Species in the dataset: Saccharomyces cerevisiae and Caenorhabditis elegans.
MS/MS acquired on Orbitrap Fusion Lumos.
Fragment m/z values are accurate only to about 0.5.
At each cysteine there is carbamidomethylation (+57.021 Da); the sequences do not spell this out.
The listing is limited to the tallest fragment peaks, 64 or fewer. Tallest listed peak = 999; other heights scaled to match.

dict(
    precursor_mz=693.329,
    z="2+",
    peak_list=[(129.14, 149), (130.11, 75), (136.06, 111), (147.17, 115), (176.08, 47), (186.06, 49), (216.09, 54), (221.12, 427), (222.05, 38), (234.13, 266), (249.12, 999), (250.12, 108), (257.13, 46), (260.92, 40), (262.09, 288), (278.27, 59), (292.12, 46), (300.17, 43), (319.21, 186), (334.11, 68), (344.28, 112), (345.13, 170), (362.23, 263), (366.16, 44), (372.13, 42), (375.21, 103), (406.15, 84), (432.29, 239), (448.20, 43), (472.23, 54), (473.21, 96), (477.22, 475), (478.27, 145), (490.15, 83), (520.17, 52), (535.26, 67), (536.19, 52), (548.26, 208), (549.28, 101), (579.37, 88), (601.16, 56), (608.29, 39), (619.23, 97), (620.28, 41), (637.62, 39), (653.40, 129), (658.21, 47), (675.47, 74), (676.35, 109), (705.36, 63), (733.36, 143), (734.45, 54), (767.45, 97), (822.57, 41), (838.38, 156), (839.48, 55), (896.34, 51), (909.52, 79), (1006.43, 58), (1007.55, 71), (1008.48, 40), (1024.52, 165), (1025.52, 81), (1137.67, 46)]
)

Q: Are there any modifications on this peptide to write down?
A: Yes, report ammonia loss on the N-terminus.

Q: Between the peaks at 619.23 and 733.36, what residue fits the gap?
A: Gap of 114.13 observed, consistent with residue mass 114.04 for asparagine (N).

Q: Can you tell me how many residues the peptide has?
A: 12 amino acid residues.

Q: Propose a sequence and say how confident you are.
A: [Ammonia-loss]-QHLDAANYQQSK - 0.99

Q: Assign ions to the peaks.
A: y1 = 147.17 | y2 = 234.13 | y4 = 490.15 | y5 = 653.40 | y6 = 767.45 | y7 = 838.38 | y8 = 909.52 | y10 = 1137.67 | b2 = 249.12 | b4 = 477.22 | b5 = 548.26 | b6 = 619.23 | b7 = 733.36 | b8 = 896.34 | y1-H2O = 129.14 | y2-H2O = 216.09 | y4-H2O = 472.23 | y4-NH3 = 473.21 | y6-H2O(2+) = 375.21 | b3-NH3 = 345.13 | a2 = 221.12 | a7 = 705.36 | b3-H2O or y3-H2O = 344.28 | b3 or y3 = 362.23 | y9 or b9 = 1024.52 | Imm-Y = 136.06 | b4 M+1 = 478.27 | b5 M+1 = 549.28 | b6 M+1 = 620.28 | b7 M+1 = 734.45 | y7 M+1 = 839.48

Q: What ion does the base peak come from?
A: m/z 249.12 is labelled b2, which refers to the first 2 residues (QH), charge 1+.